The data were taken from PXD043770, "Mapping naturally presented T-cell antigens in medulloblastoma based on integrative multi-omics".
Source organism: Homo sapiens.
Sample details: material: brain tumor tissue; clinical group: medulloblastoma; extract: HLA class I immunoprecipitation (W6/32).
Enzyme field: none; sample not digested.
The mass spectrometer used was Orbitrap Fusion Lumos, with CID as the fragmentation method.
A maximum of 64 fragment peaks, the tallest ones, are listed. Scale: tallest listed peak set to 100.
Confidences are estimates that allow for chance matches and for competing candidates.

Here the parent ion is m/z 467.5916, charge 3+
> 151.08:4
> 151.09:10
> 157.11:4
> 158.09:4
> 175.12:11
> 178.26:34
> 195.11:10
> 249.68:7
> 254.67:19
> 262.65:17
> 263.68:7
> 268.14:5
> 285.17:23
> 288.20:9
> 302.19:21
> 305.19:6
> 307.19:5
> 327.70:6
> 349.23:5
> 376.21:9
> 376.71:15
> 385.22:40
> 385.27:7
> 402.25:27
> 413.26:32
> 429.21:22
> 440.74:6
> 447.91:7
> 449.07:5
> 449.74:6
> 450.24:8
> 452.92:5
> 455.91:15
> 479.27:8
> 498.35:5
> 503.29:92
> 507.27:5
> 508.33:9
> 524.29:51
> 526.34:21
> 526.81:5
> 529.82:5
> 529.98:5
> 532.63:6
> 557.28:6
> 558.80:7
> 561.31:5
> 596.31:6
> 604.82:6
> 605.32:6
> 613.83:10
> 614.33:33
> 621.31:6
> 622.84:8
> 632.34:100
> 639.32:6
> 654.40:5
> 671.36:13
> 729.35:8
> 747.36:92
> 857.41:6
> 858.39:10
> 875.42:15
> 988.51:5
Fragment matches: {"y1-H2O": 157.11, "y1-NH3": 158.09, "y1": 175.12, "b4-H2O^2": 254.67, "b4^2": 263.68, "b2-NH3": 268.14, "b2": 285.17, "y2": 288.20, "b5^2": 327.70, "b6-H2O^2": 376.21, "b6-NH3^2": 376.71, "b6^2": 385.22, "a3": 385.27, "y3": 402.25, "b3": 413.26, "y7-H2O^2": 429.21, "b7-H2O^2": 440.74, "b7^2": 449.74, "a4": 498.35, "y4": 503.29, "b4-H2O": 508.33, "b4": 526.34, "b9^2": 557.28, "y9^2": 558.80, "b10-H2O^2": 604.82, "b10-NH3^2": 605.32, "b10^2": 613.83, "y5-H2O": 614.33, "y10^2": 622.84, "y5": 632.34, "b5": 654.40, "y6-H2O": 729.35, "y6": 747.36, "y7-H2O": 857.41, "y7-NH3": 858.39, "y7": 875.42, "y8": 988.51}
Proposed peptide: RQKLQDETNLR [99%]
Calculated monoisotopic mass: 1399.7532 Da
Backbone bonds with an ion: 10 of 10
Protein's organism: Homo sapiens